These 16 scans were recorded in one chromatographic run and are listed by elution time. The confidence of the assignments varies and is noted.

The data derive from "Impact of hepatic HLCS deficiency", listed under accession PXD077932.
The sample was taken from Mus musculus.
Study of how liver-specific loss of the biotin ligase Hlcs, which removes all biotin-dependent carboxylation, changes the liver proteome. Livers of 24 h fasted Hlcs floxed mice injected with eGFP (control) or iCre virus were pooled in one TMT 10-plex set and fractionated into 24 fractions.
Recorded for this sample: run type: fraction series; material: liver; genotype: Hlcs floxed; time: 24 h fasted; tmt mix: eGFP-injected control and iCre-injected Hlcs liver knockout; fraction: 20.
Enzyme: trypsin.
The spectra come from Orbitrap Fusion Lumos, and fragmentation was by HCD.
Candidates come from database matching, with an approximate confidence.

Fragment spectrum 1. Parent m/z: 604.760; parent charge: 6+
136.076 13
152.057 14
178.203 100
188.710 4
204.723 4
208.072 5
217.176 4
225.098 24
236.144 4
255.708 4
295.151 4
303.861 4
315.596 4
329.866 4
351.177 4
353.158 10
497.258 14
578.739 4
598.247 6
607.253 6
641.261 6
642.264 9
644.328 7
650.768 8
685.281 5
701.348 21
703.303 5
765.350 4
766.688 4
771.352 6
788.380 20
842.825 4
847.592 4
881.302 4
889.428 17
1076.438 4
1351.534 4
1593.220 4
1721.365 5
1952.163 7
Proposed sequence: SHQSSYGQHGSGSSQSSGYGQHGSSSGQTSGFGQHR [0.90]
Monoisotopic mass: 3622.5191 Da
Matched intensity: 45%
Bonds covered: 11 of 35
Protein match: Filaggrin-2 (FLG2, Q5D862)
Annotation:
225.098 b2
701.348 y6
788.380 y7
889.428 y8
497.258 y4
136.076 immonium Y
353.158 b3
650.768 b13 2+
644.328 y5
598.247 b12-H2O 2+
607.253 b12 2+
771.352 y7-NH3
685.281 b14-H2O 2+
351.177 y6 2+
765.350 y15 2+
295.151 y2-NH3
578.739 b11 2+

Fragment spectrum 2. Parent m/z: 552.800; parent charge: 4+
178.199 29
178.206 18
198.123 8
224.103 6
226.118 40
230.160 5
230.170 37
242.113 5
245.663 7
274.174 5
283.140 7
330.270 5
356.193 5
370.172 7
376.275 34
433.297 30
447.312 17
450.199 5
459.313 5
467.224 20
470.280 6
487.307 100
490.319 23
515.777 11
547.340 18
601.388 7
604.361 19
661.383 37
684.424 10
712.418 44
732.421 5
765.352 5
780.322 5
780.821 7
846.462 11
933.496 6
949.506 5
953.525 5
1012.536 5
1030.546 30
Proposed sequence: K[+229.1629]EPQPSGPQPSGGAGGGGGK[+229.1629] [0.85]; [+229.1629]-KEPQPSGPQPSGGAGGGGGK[+229.1629] [0.15]
Monoisotopic mass: 2207.1700 Da
Matched intensity: 84%
Bonds covered: 13 of 19
Protein match: Mitochondrial inner membrane m-AAA protease component AFG3L2 (Afg3l2, Q8JZQ2)
Annotation for the first candidate:
487.307 b2
712.418 b4
226.118 internal-PQ
661.383 y6
230.170 intact tag
376.275 y1
433.297 y2
1030.546 y11
490.319 y3
467.224 internal-PQPSG
604.361 y5
547.340 y4
515.777 y11 2+
846.462 y9
684.424 a4
198.123 internal-PQ-CO
245.663 y3 2+
370.172 internal-QPSG
283.140 internal-GPQ
224.103 internal-PSG-H2O
470.280 b2-NH3
933.496 y10
1012.536 y11-H2O
274.174 y4 2+
953.525 b7
732.421 y7
330.270 a1
242.113 internal-PSG
459.313 a2

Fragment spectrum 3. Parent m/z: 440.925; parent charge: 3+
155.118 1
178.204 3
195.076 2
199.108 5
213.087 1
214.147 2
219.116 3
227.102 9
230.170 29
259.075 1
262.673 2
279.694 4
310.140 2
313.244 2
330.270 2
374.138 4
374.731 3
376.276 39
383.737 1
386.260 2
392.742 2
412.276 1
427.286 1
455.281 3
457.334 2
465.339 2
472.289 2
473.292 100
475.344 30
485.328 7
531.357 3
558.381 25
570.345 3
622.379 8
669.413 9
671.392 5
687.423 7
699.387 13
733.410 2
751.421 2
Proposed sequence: K[+229.1629]DPEM[+15.9949]VK[+229.1629] [0.75]; [+229.1629]-KDPEM[+15.9949]VK[+229.1629] [0.10]
Protein match: Alanine--tRNA ligase, cytoplasmic (Aars1, Q8BGQ7)
Annotation for the first candidate:
473.292 b2
376.276 y1
475.344 y2
230.170 intact tag
558.381 y3-CH4SO
699.387 b4
227.102 internal-PE
622.379 y3
687.423 y4-CH4SO
199.108 internal-PE-CO
671.392 a4
374.138 internal-PEM[+15.9949]
455.281 b2-H2O
570.345 b3
330.270 a1
751.421 y4
457.334 y2-H2O
733.410 y4-H2O
213.087 internal-DP

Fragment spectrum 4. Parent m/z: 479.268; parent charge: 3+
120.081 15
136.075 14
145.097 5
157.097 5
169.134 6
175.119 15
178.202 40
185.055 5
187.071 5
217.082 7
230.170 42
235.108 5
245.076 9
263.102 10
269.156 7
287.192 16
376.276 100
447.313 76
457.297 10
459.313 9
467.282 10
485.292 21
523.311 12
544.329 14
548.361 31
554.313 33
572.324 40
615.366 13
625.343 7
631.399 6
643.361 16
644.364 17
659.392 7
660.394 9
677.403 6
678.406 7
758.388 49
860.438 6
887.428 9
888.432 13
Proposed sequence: [+229.1629]-GPTSADETAK[+229.1629] isolated at M+1 [0.99]
Monoisotopic mass: 1433.7768 Da
Matched intensity: 77%
Bonds covered: 8 of 9
Protein match: tRNA (guanine(27)-N(2))-dimethyltransferase (Trmt1l, A2RSY6)
Annotation:
376.276 y1
447.313 y2
758.388 b6
230.170 intact tag
572.324 b4
554.313 b4-H2O
548.361 y3
485.292 b3
644.364 b5 isotope
643.361 b5
287.192 b1
544.329 a4
888.432 b7 isotope
615.366 a5
457.297 a3
467.282 b3-H2O
887.428 b7
245.076 internal-DE
660.394 y4-H2O isotope
217.082 internal-DE-CO
678.406 y4 isotope
659.392 y4-H2O
677.403 y4
187.071 internal-AD

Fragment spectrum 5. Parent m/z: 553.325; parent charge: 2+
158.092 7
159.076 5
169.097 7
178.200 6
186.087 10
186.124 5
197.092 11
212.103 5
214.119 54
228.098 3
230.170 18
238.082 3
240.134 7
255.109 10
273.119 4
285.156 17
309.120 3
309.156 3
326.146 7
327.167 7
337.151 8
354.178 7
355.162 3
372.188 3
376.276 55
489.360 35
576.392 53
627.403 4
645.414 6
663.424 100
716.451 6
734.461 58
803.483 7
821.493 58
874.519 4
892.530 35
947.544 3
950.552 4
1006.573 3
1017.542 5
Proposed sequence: VNASASSLK[+229.1629] [0.99]
Monoisotopic mass: 1104.6342 Da
Matched intensity: 89%
Bonds covered: 8 of 8
Protein match: Fascin (Fscn1, Q61553)
Annotation:
663.424 y4
821.493 y6
734.461 y5
376.276 y1
214.119 b2
576.392 y3
489.360 y2
892.530 y7
230.170 intact tag
285.156 b3
197.092 b2-NH3
186.087 internal-NA
255.109 internal-NAS-H2O
354.178 b4-H2O
158.092 internal-NA-CO
803.483 y6-H2O
716.451 y5-H2O
645.414 y4-H2O
159.076 internal-AS
186.124 a2
874.519 y7-H2O
273.119 internal-NAS
355.162 b4-NH3
1006.573 y8
372.188 b4

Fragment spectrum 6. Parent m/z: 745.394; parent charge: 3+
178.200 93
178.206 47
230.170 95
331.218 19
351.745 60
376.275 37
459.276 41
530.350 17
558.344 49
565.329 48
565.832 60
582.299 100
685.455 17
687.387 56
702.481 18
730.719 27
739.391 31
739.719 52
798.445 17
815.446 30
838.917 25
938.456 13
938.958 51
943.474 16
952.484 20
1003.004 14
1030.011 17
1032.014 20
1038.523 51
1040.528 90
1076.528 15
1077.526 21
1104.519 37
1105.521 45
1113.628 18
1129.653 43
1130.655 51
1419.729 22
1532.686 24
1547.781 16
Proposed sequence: [+229.1629]-TQVEQC[+57.0215]EPTNDAVRK[+229.1629] isolated at M+1 [0.99]
Monoisotopic mass: 2232.1574 Da
Matched intensity: 56%
Bonds covered: 8 of 14
Protein match: Glycogen [starch] synthase, liver (Gys2, Q8VCB3)
Annotation:
230.170 intact tag
565.832 y8 2+ isotope
351.745 y4 2+
687.387 b4
739.719 prec-NH3 3+ isotope
1130.655 y8 isotope
558.344 b3
565.329 y8 2+
1105.521 b7 isotope
1129.653 y8
459.276 b2
376.275 y1
1104.519 b7
739.391 prec-NH3 3+
815.446 b5
1077.526 a7 isotope
331.218 b1
702.481 y4
530.350 a3
685.455 y4-NH3
943.474 y14-NH3 2+
1076.528 a7

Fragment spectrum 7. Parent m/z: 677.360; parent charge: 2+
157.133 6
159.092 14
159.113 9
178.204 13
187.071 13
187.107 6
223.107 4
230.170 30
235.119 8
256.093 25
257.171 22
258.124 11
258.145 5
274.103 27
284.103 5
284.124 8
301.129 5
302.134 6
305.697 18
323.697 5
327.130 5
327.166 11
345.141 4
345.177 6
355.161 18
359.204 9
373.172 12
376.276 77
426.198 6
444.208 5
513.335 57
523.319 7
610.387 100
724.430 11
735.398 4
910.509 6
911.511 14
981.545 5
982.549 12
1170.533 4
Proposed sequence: ADSVAWNPHK[+229.1629] [0.99]
Monoisotopic mass: 1352.7040 Da
Matched intensity: 76%
Bonds covered: 8 of 9
Annotation:
610.387 y3
376.276 y1
513.335 y2
230.170 intact tag
274.103 b3
256.093 b3-H2O
355.161 b4-H2O
159.092 immonium W
187.071 b2
373.172 b4
724.430 y4
258.124 internal-AW
159.113 internal-SV-CO
235.119 internal-PH
284.124 internal-DSV-H2O
345.177 a4
910.509 y5
302.134 internal-DSV
187.107 internal-SV
426.198 b5-H2O
444.208 b5
981.545 y6
258.145 internal-SVA
301.129 internal-WN

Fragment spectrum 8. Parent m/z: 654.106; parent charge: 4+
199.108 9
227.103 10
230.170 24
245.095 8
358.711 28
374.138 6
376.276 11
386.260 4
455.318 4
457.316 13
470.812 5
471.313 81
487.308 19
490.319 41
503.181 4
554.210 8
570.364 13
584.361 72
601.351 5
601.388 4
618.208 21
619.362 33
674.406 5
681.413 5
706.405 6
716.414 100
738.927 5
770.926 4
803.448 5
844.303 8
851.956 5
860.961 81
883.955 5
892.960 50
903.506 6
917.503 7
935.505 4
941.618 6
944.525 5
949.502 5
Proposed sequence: K[+229.1629]EPK[+229.1629]PEPM[+15.9949]EEDLPENK[+229.1629] [0.55]; [+229.1629]-KEPK[+229.1629]PEPM[+15.9949]EEDLPENK[+229.1629] [0.40]
Protein match: Stress-induced-phosphoprotein 1 (Stip1, Q60864)
Annotation for the first candidate:
716.414 y4
471.313 b4 2+
584.361 b3
892.960 b11 2+
490.319 y2
619.362 y3
358.711 y4 2+
230.170 intact tag
618.208 internal-PM[+15.9949]EED
487.308 b2
376.276 y1
227.103 internal-EP
199.108 internal-EP-CO
245.095 internal-PM[+15.9949]
706.405 b8 2+
941.618 b4
374.138 internal-EPM[+15.9949]
681.413 internal-EPK[+229.1629]P
949.502 b12 2+
883.955 b11-H2O 2+
601.351 y3-H2O
944.525 y6
503.181 internal-EPM[+15.9949]E
455.318 internal-PK[+229.1629]
770.926 b9 2+

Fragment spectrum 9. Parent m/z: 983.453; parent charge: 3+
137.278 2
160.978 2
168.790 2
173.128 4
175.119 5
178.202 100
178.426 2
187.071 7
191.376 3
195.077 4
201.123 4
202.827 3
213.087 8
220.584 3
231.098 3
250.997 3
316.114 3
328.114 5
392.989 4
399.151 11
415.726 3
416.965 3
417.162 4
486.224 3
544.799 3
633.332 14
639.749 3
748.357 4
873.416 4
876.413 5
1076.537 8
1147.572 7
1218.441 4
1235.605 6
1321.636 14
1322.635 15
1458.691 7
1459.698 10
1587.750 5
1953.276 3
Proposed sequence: ADETVQTSDGSISAQHSSASLQDSVNASR [0.90]
Monoisotopic mass: 2947.3391 Da
Matched intensity: 38%
Bonds covered: 11 of 28
Protein match: Cordon-bleu protein-like 1 (Cobll1, Q3UMF0)
Annotation:
1322.635 y13 isotope
633.332 y6
1321.636 y13
399.151 b4-H2O
1459.698 y14 isotope
1076.537 y10
1147.572 y11
1458.691 y14
187.071 b2
876.413 y8
175.119 y1
748.357 y7
417.162 b4
316.114 b3

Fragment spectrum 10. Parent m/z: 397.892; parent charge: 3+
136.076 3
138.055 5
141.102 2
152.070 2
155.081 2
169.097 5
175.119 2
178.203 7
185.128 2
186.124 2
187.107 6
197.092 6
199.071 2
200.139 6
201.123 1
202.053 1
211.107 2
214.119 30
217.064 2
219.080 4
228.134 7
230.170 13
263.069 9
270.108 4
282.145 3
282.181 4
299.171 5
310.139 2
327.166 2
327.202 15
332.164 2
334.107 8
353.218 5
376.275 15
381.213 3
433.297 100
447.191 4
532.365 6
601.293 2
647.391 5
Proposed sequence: VNLAM[+15.9949]DVGK[+229.1629] [0.99]
Monoisotopic mass: 1190.6532 Da
Matched intensity: 79%
Bonds covered: 6 of 8
Protein match: Pyruvate kinase PKM (Pkm, P52480)
Annotation:
433.297 y2
214.119 b2
376.275 y1
327.202 b3
230.170 intact tag
263.069 internal-M[+15.9949]D
334.107 internal-AM[+15.9949]D
228.134 internal-NL
532.365 y3
200.139 internal-NL-CO
197.092 b2-NH3
299.171 internal-NLA
647.391 y4
447.191 internal-LAM[+15.9949]D
219.080 internal-AM[+15.9949]
381.213 b4-NH3
185.128 internal-LA
332.164 internal-LAM[+15.9949]
186.124 a2

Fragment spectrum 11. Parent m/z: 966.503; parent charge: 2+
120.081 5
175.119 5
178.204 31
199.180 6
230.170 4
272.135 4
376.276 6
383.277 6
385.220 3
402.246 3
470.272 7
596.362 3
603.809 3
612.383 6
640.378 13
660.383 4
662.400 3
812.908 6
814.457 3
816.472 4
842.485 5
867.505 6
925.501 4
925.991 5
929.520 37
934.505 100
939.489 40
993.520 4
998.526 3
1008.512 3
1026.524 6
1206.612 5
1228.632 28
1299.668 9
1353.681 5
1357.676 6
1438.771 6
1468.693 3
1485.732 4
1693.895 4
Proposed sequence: IIRQEPSDSPM[+15.9949]FIINR [0.85]
Monoisotopic mass: 1930.9935 Da
Matched intensity: 75%
Bonds covered: 7 of 15
Annotation:
934.505 prec-CH4SO 2+
939.489 b8
929.520 y8-CH4SO
1228.632 y11-CH4SO
640.378 b5
1026.524 b9
612.383 a5
383.277 b3
1357.676 y12-CH4SO
199.180 a2
842.485 y7-CH4SO
175.119 y1
1353.681 b12-CH4SO
1206.612 b11-CH4SO
120.081 immonium F
993.520 y8
272.135 y2-NH3
1485.732 y13-CH4SO
1693.895 b15-CH4SO
1008.512 b9-H2O
662.400 y5
998.526 a9
385.220 y3-NH3
402.246 y3

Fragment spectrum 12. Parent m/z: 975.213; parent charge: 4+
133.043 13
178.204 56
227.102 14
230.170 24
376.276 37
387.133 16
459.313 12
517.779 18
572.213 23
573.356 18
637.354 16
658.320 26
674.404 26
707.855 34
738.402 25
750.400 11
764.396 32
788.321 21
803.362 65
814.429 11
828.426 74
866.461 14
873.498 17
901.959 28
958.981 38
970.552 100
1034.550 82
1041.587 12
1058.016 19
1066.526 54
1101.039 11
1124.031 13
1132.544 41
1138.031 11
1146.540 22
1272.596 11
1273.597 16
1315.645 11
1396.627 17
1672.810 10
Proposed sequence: [+229.1629]-AEEEDLRNEVLQFNTNC[+57.0215]PEC[+57.0215]NAPAQTNM[+15.9949]K[+229.1629] isolated at M+1 [0.99]
Monoisotopic mass: 3895.8181 Da
Matched intensity: 81%
Bonds covered: 15 of 28
Protein match: Zinc finger protein ZPR1 (Zpr1, Q62384)
Annotation:
970.552 y7-CH4SO
1034.550 y7
828.426 b12 2+
803.362 b5
1066.526 b16 2+
958.981 b14 2+
376.276 y1
707.855 b10 2+
764.396 b11 2+
901.959 b13 2+
658.320 b9 2+
674.404 y4-CH4SO
738.402 y4
230.170 intact tag
572.213 internal-PEC[+57.0215]NA
1146.540 b17 2+
1058.016 b16-NH3 2+
517.779 y7 2+
573.356 y3-CH4SO
1396.627 b21 2+
873.498 y6-CH4SO
387.133 internal-C[+57.0215]PE
637.354 y3
227.102 internal-PE
866.461 y5
133.043 immonium C(cam)
459.313 y2-CH4SO
1041.587 y8-CH4SO
1138.031 b17-NH3 2+
1315.645 b9

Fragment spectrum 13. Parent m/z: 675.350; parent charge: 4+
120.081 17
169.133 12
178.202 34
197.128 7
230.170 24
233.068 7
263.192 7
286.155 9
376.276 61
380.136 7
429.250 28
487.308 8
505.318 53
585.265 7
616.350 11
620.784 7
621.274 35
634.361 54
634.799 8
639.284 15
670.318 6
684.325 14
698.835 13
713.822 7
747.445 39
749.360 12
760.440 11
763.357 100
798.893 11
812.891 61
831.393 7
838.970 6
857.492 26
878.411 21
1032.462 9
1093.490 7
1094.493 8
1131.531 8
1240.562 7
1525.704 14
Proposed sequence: VWAHYEERPVEEVMPVLEEK[+229.1629] [0.90]
Monoisotopic mass: 2697.3675 Da
Matched intensity: 61%
Bonds covered: 9 of 19
Protein match: Staphylococcal nuclease domain-containing protein 1 (Snd1, Q78PY7)
Annotation:
763.357 b12 2+
376.276 y1
812.891 b13 2+
634.361 y3
505.318 y2
747.445 y4
230.170 intact tag
878.411 b14 2+
1525.704 b12
698.835 b11 2+
169.133 internal-PV-CO
616.350 y3-H2O
286.155 b2
487.308 y2-H2O
197.128 internal-PV

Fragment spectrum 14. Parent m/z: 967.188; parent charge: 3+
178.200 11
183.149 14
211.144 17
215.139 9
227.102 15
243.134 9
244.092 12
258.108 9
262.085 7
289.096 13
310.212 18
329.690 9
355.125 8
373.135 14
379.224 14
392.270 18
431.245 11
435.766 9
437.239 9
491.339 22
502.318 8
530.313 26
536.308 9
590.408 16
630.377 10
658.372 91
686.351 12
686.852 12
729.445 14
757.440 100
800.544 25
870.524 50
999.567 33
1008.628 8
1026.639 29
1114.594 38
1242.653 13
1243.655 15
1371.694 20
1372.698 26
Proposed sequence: unidentified

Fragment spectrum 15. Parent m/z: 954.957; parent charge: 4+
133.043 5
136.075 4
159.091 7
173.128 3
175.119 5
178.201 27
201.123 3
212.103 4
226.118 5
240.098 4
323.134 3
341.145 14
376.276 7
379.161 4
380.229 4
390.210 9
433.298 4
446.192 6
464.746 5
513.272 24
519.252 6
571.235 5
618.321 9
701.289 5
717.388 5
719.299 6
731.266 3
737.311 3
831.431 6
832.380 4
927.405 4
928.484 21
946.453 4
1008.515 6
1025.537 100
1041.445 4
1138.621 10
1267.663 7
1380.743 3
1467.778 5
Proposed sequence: EQTYNTLLC[+57.0215]PQDTELQDNWSLELPPNVVEGSAR [0.90]
Monoisotopic mass: 3815.7948 Da
Matched intensity: 81%
Bonds covered: 13 of 32
Protein match: Pregnancy zone protein (Pzp, Q61838)
Annotation:
1025.537 y10
513.272 y10 2+
928.484 y9
341.145 b3-H2O
1138.621 y11
390.210 y4
618.321 y6
159.091 immonium W
1267.663 y12
719.299 b6-H2O
519.252 y5
1008.515 y10-NH3
831.431 y8
1467.778 y14
717.388 y7
571.235 internal-PQDTE
175.119 y1
226.118 internal-PQ
133.043 immonium C(cam)
464.746 y9 2+
136.075 immonium Y
946.453 b8-NH3
240.098 b2-H2O
212.103 internal-PN
832.380 b7-H2O
379.161 internal-TYN
201.123 internal-SL
1380.743 y13
173.128 internal-SL-CO
737.311 b6

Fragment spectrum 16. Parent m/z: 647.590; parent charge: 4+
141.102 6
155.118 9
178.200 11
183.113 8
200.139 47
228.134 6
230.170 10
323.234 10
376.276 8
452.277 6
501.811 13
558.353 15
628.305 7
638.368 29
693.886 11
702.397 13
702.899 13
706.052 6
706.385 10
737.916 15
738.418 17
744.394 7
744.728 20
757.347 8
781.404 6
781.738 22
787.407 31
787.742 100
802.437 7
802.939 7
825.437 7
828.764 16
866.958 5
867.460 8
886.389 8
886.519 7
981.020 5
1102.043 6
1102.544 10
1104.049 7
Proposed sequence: NIEDRVQEEAQC[+57.0215]LVEELRK[+229.1629] [0.99]
Monoisotopic mass: 2586.3275 Da
Matched intensity: 55%
Bonds covered: 14 of 18
Annotation:
200.139 a2
787.407 y17 3+
638.368 y8 2+
738.418 y10 2+ isotope
558.353 y7 2+
737.916 y10 2+
702.899 y9 2+ isotope
702.397 y9 2+
501.811 y6 2+
693.886 y9-NH3 2+
706.385 y15 3+ isotope
230.170 intact tag
323.234 y3 2+
867.460 y12 2+ isotope
376.276 y1
802.939 y11 2+ isotope
744.394 y16 3+
886.519 y5-NH3
802.437 y11 2+
628.305 b5
228.134 b2
452.277 y5 2+
706.052 y15 3+
866.958 y12 2+